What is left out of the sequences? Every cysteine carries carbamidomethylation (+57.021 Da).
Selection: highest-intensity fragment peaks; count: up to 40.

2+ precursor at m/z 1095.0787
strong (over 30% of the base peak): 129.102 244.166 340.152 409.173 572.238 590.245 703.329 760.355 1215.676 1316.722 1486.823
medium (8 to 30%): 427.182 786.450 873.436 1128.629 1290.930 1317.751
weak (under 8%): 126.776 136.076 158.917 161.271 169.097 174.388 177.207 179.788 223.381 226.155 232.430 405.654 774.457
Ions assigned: 129.102 (y(1)-H2O), 136.076 (Imm-Y), 226.155 (y(2)-H2O), 244.166 (y(2)), 340.152 (b(3)), 409.173 (b(4)-H2O), 427.182 (b(4)), 572.238 (b(5)-H2O), 590.245 (b(5)), 703.329 (b(6)), 760.355 (b(7)), 786.450 (y(6)), 873.436 (b(8)), 1128.629 (y(10)), 1215.676 (y(11)), 1316.722 (y(12)), 1486.823 (y(14))
Assignment: [Gln->pyro-Glu]-QEVSYIGITSSGVVWEVKPK (99%)
PTMs: cyclisation to pyroglutamate on the N-terminus; Formula: C101H157N23O31; Share of listed intensity explained: 87%; Bonds covered: 10 of 19; From protein: Intermembrane lipid transfer protein VPS13C (VPS13C, Q709C8); Residues: 3105-3124; Precursor neutral mass: 2188.143 Da

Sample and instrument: Derived from Homo sapiens. The peptides come from proteins digested with trypsin. The experiment used HCD for fragmentation.